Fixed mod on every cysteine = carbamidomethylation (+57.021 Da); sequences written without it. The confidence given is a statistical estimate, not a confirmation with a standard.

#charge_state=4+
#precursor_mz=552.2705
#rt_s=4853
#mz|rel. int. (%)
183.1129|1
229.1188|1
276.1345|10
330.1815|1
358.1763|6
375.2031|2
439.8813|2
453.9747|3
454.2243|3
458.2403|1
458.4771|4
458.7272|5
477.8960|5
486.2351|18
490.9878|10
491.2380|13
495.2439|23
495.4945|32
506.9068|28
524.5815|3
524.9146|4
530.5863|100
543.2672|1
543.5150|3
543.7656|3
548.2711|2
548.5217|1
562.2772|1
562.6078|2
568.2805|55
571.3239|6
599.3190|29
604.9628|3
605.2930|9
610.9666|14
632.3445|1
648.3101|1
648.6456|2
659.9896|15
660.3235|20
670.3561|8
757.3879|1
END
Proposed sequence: EVFQIASNDHDAAINRYSR
Estimated confidence: fairly confident, 90%
Modified residues: none | Formula: C94H144N30O32 | Backbone bonds with an ion: 7 of 18 | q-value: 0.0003
Peak labels: b(2) 229.1188; int. FQ 276.1345; b(3)-H2O 358.1763; int. VFQ 375.2031; y(11)+++ 439.8813; y(16)++++ 458.4771; y(16)++++ iso1 458.7272; y(12)+++ 477.8960; b(4)-H2O 486.2351; y(17)++++ 495.2439; y(17)++++ iso1 495.4945; y(13)+++ 506.9068; y(14)+++ 530.5863; y(15)+++ 568.2805; b(5)-H2O 599.3190; y(16)+++ 610.9666; y(17)+++ 659.9896; y(17)+++ iso1 660.3235; b(6)-H2O 670.3561; b(7)-H2O 757.3879

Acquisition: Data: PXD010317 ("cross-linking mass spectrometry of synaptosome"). Organism: Mus musculus. Experimental condition: run type: fraction series; strain: C57BL/6; material: hippocampus; extract: synaptosome fraction; treatment: DSSO cross-linking; fraction: SCX fraction 18. The enzyme used for digestion was trypsin. Spectra were acquired by CID fragmentation; the instrument was LTQ Orbitrap Elite.